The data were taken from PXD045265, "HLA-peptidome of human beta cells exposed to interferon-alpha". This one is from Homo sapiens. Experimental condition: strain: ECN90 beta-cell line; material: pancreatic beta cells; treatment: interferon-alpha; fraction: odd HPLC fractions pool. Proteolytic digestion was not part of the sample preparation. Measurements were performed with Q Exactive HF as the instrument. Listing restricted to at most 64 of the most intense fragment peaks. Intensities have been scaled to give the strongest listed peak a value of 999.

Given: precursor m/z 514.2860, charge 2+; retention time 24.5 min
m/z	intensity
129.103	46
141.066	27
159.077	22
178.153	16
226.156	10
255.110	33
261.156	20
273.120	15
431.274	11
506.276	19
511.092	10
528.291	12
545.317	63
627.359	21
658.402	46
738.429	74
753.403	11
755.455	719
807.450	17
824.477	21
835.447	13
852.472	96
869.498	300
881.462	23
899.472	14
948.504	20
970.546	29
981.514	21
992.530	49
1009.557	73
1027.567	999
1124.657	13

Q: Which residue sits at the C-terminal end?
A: Lysine, written K.

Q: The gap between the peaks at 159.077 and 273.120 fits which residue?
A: Peak-to-peak difference 114.043; matches asparagine (N), residue mass 114.043.

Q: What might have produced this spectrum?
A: GTNPLNRQK
Certainty: 99%

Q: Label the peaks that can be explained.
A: y3 +RQK = 431.274, y4 +N = 545.317, y5 +L = 658.402, y6 +P = 755.455, y7 +N = 869.498, y8 +T = 970.546, b2 +GT = 159.077, b3 +N = 273.120, b7 = 753.403, b8 +Q = 881.462, y1-H2O = 129.103, y4-NH3 = 528.291, y6-NH3 = 738.429, y7-NH3 = 852.472, b2-H2O = 141.066, b3-H2O = 255.110, precursor = 1027.567